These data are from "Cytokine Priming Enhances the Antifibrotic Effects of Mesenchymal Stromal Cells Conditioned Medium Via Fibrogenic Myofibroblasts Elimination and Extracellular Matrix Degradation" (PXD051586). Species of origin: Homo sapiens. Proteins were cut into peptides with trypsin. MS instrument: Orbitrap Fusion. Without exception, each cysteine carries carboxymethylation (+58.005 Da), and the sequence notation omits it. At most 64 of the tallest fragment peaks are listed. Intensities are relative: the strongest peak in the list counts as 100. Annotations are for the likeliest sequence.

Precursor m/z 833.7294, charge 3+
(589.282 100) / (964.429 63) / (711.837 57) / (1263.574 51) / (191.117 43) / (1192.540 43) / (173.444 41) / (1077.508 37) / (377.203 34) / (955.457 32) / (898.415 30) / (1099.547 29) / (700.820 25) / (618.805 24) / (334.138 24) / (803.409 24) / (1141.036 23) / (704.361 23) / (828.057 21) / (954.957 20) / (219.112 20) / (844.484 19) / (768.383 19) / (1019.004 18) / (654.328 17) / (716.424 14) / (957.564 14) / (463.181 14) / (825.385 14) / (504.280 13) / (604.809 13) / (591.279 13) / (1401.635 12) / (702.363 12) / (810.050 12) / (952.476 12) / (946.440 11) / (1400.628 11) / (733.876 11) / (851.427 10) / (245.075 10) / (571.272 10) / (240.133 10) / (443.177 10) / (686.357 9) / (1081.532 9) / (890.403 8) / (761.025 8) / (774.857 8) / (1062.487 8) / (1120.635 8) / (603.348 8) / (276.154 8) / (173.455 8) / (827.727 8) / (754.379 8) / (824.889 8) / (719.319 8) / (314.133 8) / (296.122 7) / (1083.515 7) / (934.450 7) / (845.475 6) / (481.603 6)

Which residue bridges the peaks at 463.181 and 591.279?
Gap of 128.098 observed, consistent with residue mass 128.095 for lysine (K).

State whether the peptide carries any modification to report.
No, none.

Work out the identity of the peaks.
276.15 → y_2
377.20 → y_3
589.28 → y_5
702.36 → y_6
803.41 → y_7
964.43 → y_8
1077.51 → y_9
1192.54 → y_10
1263.57 → y_11
1400.63 → y_12
700.82 → y_12^2
824.89 → y_14^2
898.42 → y_15^2
954.96 → y_16^2
1019.00 → y_17^2
1083.52 → y_18^2
1141.04 → y_19^2
761.03 → y_19^3
810.05 → y_20^3
219.11 → b_2
334.14 → b_3
463.18 → b_4
591.28 → b_5
704.36 → b_6
851.43 → b_7
952.48 → b_8
1099.55 → b_9
618.81 → b_10^2
654.33 → b_11^2
711.84 → b_12^2
768.38 → b_13^2
571.27 → y_5-18
946.44 → y_16-17^2
686.36 → b_6-18
1081.53 → b_9-18
890.40 → b_15-18^2
191.12 → a_2
827.73 → precursor-18^3
828.06 → precursor-17^3
245.08 → int. DE
296.12 → int. PDT-18
314.13 → int. PDT
443.18 → int. PDTE
825.39 → y_14^2 M+1
955.46 → y_16^2 M+1
1401.64 → y_12 M+1

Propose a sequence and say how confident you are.
AFDEKLFTFHADICTLPDTEK (99%)